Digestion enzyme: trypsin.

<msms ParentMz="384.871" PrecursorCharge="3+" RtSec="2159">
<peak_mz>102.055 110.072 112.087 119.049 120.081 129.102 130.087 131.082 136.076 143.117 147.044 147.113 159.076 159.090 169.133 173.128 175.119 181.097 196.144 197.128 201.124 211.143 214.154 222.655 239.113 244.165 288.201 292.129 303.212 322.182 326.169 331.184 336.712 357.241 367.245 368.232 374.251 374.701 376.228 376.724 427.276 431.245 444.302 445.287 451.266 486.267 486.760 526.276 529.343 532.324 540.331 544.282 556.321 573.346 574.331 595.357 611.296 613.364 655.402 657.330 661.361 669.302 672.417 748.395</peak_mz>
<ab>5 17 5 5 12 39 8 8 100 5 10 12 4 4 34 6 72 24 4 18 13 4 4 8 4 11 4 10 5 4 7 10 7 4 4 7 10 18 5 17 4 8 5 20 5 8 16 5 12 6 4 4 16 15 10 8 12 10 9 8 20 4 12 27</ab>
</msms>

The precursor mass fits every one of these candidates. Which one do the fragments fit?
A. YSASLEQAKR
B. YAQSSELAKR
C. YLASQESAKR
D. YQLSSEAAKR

Which one? D, YQLSSEAAKR.

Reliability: confident
Ion assignments: Imm-E (102.055); Imm-R-NH3 (112.087); Imm-Y (136.076); internal LS-CO (173.128); y1 (175.119); internal LS (201.124); b2 (292.129); y2 (303.212); y6-H2O^2+ (322.182); y6^2+ (331.184); y3 (374.251); y7^2+ (374.701); y4-H2O (427.276); y8^2+ (431.245); y4 (445.287); y9-H2O^2+ (486.267); y9-NH3^2+ (486.760); y5-H2O (556.321); y5 (574.331); y6 (661.361); y7 (748.395)